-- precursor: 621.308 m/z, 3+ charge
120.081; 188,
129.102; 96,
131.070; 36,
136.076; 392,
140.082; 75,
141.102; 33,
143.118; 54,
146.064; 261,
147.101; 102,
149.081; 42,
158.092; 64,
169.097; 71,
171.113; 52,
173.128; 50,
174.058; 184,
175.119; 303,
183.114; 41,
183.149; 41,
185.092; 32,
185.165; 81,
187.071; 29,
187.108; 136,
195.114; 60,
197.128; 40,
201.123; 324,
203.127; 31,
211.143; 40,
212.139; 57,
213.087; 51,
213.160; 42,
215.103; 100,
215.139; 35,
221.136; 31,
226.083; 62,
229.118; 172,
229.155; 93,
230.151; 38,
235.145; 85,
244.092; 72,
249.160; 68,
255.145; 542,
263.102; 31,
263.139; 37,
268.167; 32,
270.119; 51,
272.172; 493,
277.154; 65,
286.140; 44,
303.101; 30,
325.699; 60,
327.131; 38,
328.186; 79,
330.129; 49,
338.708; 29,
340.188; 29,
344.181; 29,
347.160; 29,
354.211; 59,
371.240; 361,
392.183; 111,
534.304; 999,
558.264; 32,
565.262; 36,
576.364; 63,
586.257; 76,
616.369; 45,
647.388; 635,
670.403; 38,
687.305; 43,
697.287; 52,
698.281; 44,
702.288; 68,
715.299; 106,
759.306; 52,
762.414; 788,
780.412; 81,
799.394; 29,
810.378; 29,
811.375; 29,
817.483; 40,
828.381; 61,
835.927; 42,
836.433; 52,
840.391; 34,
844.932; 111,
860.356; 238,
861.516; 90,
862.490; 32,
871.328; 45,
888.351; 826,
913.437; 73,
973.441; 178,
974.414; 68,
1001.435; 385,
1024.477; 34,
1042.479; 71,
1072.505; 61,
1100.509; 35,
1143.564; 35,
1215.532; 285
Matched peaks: 175.119 = y1 +R; 272.172 = y2 +P; 371.240 = y3 +V; 534.304 = y4 +Y; 647.388 = y5 +L; 762.414 = y6 +D; 780.412 = y13 2+; 844.932 = y14 2+ +E; 174.058 = b1 +[Acetyl]-M; 303.101 = b2 +E; 702.288 = b5 +NER; 759.306 = b6 +G; 888.351 = b7 +E; 1001.435 = b8 +L; 1100.509 = b9 +V; 1215.532 = b10 +D; 158.092 = y1-NH3; 255.145 = y2-NH3; 354.211 = y3-NH3; 835.927 = y14-H2O 2+; 871.328 = b7-NH3; 146.064 = a1; 860.356 = a7; 973.441 = a8; 1072.505 = a9; 185.165 = internal LV-CO; 187.071 = internal GE; 187.108 = internal VD-CO; 197.128 = internal VP; 201.123 = internal DL-CO; 213.160 = internal LV; 215.103 = internal VD; 226.083 = internal EN-H2O; 229.118 = internal DL; 235.145 = internal YV-CO; 244.092 = internal EN; 249.160 = internal LY-CO; 263.139 = internal YV; 277.154 = internal LY; 328.186 = internal LVD; 392.183 = internal DLY; 136.076 = imm Y; 836.433 = y14-H2O 2+ 13C
Candidate: [Acetyl]-MENERGELVDLYVPR (confidence 99%)
Mods: acetylation on the N-terminus | Molecular formula: C80H128N22O27S | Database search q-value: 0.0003 | Neutral mass: 1860.902 Da | Order taken from the database: N3-R5

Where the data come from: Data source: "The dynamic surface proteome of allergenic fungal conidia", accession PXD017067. Recorded for this sample: organism: Alternaria alternata; material: resting conidia. Proteolytic enzyme: trypsin. What were the spectra measured on? Q Exactive.